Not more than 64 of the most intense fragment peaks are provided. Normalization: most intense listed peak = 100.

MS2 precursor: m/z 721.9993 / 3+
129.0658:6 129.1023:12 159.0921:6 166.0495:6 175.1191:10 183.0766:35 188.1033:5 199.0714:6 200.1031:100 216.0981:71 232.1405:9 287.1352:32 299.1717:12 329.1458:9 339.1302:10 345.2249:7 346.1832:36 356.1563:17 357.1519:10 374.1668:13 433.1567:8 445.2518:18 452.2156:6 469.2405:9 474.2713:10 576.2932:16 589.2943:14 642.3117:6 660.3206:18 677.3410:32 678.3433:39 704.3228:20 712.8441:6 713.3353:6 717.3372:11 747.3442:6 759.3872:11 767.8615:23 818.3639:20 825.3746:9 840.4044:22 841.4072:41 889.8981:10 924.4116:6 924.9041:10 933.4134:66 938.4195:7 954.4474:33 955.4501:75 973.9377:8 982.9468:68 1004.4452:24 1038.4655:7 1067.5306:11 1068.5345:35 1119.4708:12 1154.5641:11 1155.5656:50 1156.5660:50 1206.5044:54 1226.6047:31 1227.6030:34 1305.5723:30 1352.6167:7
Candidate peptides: {"AQVSEDTKVSDWNDDEIGR": "99%"}
Modifications: none | Bond coverage: 17 of 18 | Taxon: Cellulophaga lytica | Precursor neutral mass: 2162.976 Da
What each peak is: 159.0921 imm(W), 175.1191 y1, 183.0766 b2-NH3, 200.1031 b2, 232.1405 y2, 299.1717 b3, 345.2249 y3, 433.1567 internal SEDT, 474.2713 y4, 589.2943 y5, 704.3228 y6, 717.3372 y12(2+), 767.8615 y13(2+), 818.3639 y7, 825.3746 y14(2+), 841.4072 b8-H2O, 889.8981 y15(2+), 924.4116 y16-H2O(2+), 924.9041 y16-NH3(2+), 933.4134 y16(2+), 973.9377 y17-H2O(2+), 982.9468 y17(2+), 1004.4452 y8, 1038.4655 y18-NH3(2+), 1119.4708 y9, 1206.5044 y10, 1305.5723 y11
Another precursor seems to contribute: TNASLNYTMVGNR, 2+, precursor 720.85. Ions: 216.0981 b2, 287.1352 b3, 346.1832 y3, 374.1668 b4, 445.2518 y4, 576.2932 y5, 677.3410 y6, 840.4044 y7, 954.4474 y8, 1067.5306 y9, 1154.5641 y10

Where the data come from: Species in the dataset: Cellulophaga lytica and Pseudosulfitobacter pseudonitzschiae. Conditions of this sample: material: cells from agar colonies; medium: RMAR agar (1.2% agar). Digested with trypsin. Instrument = Orbitrap Exploris 480; fragmentation = HCD.